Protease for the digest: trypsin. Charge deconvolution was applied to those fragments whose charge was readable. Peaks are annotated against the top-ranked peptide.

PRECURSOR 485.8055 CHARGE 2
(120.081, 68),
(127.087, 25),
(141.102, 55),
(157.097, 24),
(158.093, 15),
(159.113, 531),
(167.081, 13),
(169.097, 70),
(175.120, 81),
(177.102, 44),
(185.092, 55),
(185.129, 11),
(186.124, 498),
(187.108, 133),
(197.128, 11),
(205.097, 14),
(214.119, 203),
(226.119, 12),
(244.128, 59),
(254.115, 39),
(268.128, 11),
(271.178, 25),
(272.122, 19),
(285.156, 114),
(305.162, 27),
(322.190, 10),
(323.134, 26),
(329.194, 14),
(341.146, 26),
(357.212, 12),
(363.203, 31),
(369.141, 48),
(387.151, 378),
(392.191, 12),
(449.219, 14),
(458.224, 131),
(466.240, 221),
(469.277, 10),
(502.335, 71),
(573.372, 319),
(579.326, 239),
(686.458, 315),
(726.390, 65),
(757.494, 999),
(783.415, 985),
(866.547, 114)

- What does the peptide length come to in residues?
  The peptide has 9 residues.

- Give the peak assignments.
  y1-NH3 (158.093), y1 (175.120), internal AI (185.129), a2 (186.124), b2 (214.119), b3-NH3 (268.128), y2-NH3 (271.178), b3 (285.156), internal AIAT (357.212), b5 (469.277), y4 (502.335), y5 (573.372), y6 (686.458), y7 (757.494)

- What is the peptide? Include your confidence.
  NVAIATLLR [0.99]

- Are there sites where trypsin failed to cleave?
  Zero missed sites.

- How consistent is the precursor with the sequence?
  Error in ppm: -0.7 (calculated m/z 485.8058).

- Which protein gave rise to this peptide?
  Uncharacterized protein LOC118264463 (LOC118264463, A0A9R0E9I2, Spodoptera frugiperda), residues 201 to 209 (not unique: other genes encoding it, 2).

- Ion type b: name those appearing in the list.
  b2, b3 and b5.